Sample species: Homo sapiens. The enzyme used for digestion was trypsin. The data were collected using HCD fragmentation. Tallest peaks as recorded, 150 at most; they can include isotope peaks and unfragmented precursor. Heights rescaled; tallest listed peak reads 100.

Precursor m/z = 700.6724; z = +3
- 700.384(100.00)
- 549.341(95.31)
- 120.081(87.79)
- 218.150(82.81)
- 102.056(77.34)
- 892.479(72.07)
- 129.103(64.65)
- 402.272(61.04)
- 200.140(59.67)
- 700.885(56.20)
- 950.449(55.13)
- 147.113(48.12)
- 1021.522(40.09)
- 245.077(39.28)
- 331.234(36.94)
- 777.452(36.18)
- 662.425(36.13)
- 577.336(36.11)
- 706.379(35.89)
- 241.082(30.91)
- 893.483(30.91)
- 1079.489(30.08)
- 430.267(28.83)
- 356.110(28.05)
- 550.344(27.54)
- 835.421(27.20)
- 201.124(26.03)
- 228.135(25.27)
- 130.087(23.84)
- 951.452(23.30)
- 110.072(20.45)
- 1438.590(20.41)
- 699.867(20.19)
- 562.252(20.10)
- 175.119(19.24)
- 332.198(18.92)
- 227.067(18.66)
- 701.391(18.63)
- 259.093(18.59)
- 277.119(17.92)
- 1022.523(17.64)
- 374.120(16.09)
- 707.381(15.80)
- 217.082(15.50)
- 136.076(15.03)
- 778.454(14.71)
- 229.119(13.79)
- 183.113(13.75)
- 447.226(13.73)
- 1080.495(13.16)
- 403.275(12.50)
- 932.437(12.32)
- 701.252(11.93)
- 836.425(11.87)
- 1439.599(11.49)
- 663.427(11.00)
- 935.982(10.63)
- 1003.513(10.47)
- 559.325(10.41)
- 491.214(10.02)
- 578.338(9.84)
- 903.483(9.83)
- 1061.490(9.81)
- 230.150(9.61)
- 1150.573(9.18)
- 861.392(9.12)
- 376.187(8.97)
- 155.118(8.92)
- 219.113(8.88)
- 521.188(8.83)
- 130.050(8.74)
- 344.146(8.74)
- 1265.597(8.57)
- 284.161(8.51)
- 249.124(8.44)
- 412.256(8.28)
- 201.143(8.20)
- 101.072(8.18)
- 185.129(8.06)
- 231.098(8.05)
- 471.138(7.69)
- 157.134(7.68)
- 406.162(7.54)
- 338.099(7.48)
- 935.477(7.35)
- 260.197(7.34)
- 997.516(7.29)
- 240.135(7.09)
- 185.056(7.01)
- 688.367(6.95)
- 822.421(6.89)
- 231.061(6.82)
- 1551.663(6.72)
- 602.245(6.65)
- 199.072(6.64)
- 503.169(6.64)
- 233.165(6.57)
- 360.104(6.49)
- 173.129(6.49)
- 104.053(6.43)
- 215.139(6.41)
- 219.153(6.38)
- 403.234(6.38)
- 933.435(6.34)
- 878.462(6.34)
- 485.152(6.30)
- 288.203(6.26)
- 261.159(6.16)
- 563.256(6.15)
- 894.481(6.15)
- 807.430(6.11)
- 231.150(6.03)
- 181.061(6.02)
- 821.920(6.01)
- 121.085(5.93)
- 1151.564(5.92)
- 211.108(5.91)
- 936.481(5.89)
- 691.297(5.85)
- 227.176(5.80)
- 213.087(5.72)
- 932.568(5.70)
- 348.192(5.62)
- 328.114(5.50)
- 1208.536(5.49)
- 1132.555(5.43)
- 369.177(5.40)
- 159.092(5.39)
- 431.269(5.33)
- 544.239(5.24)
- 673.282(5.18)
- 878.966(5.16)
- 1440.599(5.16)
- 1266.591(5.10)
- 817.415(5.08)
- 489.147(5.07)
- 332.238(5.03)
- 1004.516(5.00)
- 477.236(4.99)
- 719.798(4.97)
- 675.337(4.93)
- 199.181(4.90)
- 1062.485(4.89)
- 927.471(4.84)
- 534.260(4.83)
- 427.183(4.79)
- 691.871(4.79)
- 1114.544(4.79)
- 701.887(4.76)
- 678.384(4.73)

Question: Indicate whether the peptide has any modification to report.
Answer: No modification to report.

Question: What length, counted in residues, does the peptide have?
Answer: Number of residues: 18.

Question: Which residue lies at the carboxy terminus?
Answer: Lysine (K).

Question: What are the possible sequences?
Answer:
* KTSLFEEDEEDDLFAIAK: very high, 99%

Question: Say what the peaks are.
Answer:
102.056  immonium E
120.081  immonium F
121.085  immonium F M+1
129.103  y1-H2O
130.087  y1-NH3
147.113  y1
157.134  internal AI-CO
185.129  internal AI
200.140  y2-H2O
201.124  y2-NH3
201.143  y2-H2O M+1
217.082  internal ED-CO
218.150  y2
219.113  internal FA
219.153  y2 M+1
227.067  internal ED-H2O
229.119  internal DL
230.150  b2
231.061  internal DD
231.098  internal EE-CO
233.165  internal LF-CO
241.082  internal EE-H2O
245.077  internal ED
249.124  internal FE-CO
259.093  internal EE
261.159  internal LF
277.119  internal FE
331.234  y3
332.198  internal LFA
332.238  y3 M+1
344.146  internal DDL
348.192  internal SLF
356.110  internal EED-H2O
360.104  internal EDD
374.120  internal EED
376.187  internal DLF
402.272  y4
403.234  internal FAIA
403.275  y4 M+1
406.162  internal FEE
412.256  b4-H2O
430.267  b4
431.269  b4 M+1
447.226  internal DLFA
477.236  internal SLFE
489.147  internal DEED
491.214  internal DDLF
521.188  internal FEED
549.341  y5
550.344  y5 M+1
559.325  b5-H2O
577.336  b5
578.338  b5 M+1
662.425  y6
663.427  y6 M+1
678.384  a6
688.367  b6-H2O
706.379  b6
707.381  b6 M+1
719.798  b12++
777.452  y7
778.454  y7 M+1
807.430  a7
817.415  b7-H2O
835.421  b7
836.425  b7 M+1
892.479  y8
893.483  y8 M+1
894.481  y8 M+2
932.437  b8-H2O
933.435  b8-H2O M+1
950.449  b8
951.452  b8 M+1
1003.513  y9-H2O
1004.516  y9-H2O M+1
1021.522  y9
1022.523  y9 M+1
1061.490  b9-H2O
1062.485  b9-H2O M+1
1079.489  b9
1080.495  b9 M+1
1132.555  y10-H2O
1150.573  y10
1208.536  b10
1265.597  y11
1266.591  y11 M+1
1438.590  b12
1439.599  b12 M+1
1440.599  b12 M+2
1551.663  b13

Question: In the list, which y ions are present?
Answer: y1, y2, y3, y4, y5, y6, y7, y8, y9, y10 and y11.

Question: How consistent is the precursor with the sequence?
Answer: Calc. m/z 700.6722, error +0.3 ppm.

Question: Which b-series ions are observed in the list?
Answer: b2, b4, b5, b6, b7, b8, b9, b10, b12 and b13.